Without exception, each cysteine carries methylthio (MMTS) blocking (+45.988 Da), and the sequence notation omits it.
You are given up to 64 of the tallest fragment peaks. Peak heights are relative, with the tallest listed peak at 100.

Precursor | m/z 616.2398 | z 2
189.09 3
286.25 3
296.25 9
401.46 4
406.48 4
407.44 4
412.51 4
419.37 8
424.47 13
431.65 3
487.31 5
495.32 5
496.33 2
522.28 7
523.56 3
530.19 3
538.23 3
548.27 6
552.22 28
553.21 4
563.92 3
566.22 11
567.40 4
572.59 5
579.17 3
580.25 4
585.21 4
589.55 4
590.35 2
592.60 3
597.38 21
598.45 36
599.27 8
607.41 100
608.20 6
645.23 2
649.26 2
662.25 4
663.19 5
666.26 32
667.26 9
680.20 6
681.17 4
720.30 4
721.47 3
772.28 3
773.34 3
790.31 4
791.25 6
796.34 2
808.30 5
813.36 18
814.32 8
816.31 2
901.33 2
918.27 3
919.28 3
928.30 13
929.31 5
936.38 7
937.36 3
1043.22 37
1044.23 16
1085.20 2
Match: STDDFNGAQCK
How sure: almost certain, 99%
Not ruled out: nothing close
PTMs: only the fixed ones
Formula: C48H74N14O20S2
Theoretical neutral mass: 1230.4645 Da
Matched intensity: 69%
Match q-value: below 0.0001
Identified fragments:
mz,ion
296.25,y2
424.47,y3
495.32,y4
552.22,y5
666.26,y6
813.36,y7
928.30,y8
1043.22,y9
189.09,b2
566.22,b5
680.20,b6
808.30,b8
936.38,b9
649.26,y6-17
796.34,y7-17
286.25,b3-18
548.27,b5-18
662.25,b6-18
663.19,b6-17
720.30,b7-17
790.31,b8-18
791.25,b8-17
918.27,b9-18
607.41,precursor-18^2
553.21,y5+i
567.40,b5+i
667.26,y6+i
814.32,y7+i
929.31,y8+i
937.36,b9+i
1044.23,y9+i

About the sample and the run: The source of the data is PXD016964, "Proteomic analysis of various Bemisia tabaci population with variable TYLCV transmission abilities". The origin of the sample is Bemisia tabaci. Experimental condition: material: whole adult insects; medium: cotton seedlings. For digestion, trypsin was used. Recorded on LTQ Orbitrap Velos. MS2 resolution: low (0.5 m/z tolerance).